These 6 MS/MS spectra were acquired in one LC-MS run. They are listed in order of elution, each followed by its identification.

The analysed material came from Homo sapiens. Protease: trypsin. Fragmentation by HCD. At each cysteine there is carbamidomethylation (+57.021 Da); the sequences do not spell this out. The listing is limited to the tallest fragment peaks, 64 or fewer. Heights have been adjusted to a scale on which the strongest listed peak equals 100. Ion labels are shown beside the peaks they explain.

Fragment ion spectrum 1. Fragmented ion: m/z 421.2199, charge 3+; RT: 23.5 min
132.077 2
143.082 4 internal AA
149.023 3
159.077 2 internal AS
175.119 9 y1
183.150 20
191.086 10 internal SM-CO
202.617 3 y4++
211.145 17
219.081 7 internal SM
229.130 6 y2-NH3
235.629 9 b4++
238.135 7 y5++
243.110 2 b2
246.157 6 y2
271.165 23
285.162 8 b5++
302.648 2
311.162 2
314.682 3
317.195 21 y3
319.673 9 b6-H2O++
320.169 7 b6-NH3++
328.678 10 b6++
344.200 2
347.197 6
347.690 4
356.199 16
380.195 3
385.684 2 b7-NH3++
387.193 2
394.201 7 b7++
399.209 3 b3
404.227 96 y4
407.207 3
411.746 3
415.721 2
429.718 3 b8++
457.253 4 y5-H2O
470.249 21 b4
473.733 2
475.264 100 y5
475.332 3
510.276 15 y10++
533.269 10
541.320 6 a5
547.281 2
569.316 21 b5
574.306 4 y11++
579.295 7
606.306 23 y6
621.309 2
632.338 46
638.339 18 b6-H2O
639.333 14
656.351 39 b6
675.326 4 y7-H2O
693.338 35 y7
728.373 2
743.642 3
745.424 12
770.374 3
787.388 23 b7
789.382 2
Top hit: NQRAVSMASAAR
Probability correct: 99%
Matched intensity: 71%

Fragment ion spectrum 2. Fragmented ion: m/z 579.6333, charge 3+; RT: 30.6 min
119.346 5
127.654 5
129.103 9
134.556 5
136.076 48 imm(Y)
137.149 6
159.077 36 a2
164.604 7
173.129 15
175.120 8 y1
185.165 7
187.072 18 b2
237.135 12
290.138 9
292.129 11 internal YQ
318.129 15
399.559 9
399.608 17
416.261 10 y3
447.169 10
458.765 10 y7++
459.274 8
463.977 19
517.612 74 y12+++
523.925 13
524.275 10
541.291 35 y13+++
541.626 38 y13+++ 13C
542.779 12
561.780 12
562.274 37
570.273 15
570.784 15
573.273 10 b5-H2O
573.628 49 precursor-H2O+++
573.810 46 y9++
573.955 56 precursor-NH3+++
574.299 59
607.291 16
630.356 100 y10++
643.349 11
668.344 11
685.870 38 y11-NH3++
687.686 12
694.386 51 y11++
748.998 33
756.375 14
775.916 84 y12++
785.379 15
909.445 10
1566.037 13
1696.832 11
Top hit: N(deam)AYQLTEKDKEIQR
Probability correct: 99%
Matched intensity: 60%

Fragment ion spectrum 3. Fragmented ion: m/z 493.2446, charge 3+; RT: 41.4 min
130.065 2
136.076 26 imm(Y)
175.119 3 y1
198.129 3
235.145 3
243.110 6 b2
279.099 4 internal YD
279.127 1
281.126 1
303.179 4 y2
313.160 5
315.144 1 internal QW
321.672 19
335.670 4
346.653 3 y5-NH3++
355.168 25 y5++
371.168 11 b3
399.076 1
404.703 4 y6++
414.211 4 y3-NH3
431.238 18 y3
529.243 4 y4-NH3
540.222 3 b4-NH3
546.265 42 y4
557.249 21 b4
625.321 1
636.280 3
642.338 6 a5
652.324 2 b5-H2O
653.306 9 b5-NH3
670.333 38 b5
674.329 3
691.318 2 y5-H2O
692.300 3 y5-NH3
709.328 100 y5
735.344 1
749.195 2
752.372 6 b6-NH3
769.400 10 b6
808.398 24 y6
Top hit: NQQWLVYDQQR
Probability correct: 99%
Matched intensity: 88%

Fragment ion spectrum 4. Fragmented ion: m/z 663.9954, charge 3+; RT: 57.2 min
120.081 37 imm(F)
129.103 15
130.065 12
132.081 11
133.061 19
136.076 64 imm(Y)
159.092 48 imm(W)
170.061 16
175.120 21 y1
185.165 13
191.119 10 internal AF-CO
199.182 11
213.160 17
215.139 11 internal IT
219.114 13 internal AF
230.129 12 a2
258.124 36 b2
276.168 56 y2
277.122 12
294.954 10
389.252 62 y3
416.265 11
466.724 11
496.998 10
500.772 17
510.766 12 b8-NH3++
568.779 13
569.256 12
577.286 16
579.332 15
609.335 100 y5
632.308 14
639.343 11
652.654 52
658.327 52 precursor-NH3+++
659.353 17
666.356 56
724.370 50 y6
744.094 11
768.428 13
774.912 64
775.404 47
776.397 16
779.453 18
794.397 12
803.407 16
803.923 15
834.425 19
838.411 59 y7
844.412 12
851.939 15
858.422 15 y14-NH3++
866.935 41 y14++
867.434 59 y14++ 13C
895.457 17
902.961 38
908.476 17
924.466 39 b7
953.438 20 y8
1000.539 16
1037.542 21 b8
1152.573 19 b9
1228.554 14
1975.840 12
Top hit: WAFKLYDLDNDGYITR
Probability correct: 99%
Matched intensity: 53%

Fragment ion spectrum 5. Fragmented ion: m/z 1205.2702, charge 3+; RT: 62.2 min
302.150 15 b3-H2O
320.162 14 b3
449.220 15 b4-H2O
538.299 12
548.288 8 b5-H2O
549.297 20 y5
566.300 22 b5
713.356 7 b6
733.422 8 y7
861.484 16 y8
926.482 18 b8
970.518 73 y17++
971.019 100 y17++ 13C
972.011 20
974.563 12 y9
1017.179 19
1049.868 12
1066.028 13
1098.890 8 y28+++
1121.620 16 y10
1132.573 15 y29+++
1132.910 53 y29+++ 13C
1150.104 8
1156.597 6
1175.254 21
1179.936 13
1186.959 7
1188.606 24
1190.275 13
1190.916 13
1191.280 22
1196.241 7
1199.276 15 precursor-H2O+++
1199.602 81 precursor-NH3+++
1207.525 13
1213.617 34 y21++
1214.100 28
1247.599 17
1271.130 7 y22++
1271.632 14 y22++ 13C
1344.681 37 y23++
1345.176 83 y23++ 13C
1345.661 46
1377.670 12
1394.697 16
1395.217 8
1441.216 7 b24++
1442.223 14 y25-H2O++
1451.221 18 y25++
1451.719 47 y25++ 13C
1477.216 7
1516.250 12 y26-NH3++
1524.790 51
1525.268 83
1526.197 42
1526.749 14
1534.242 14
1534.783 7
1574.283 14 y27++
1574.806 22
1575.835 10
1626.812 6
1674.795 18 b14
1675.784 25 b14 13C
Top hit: FATFVFNVFDENKDGRIEFSEFIQALSVTSR
Probability correct: 90%
Matched intensity: 58%

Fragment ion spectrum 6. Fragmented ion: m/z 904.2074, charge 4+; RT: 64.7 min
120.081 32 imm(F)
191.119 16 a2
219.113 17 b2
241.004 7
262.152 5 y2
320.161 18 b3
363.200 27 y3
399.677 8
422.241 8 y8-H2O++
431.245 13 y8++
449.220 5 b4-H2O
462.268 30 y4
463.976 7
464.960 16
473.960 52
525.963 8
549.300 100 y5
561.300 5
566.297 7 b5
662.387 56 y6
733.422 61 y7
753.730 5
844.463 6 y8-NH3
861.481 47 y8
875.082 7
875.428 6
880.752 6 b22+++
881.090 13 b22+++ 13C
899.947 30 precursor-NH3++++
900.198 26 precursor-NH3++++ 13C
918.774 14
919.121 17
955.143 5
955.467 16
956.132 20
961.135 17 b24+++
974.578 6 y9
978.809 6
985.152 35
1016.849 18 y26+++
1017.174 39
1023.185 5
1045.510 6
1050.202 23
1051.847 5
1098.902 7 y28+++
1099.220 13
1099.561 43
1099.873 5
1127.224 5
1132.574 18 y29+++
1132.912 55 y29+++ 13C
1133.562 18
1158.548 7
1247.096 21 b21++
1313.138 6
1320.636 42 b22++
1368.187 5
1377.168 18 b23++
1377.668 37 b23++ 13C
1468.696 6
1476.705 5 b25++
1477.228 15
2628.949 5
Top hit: FATFVFNVFDENKDGRIEFSEFIQALSVTSR
Probability correct: 90%
Matched intensity: 64%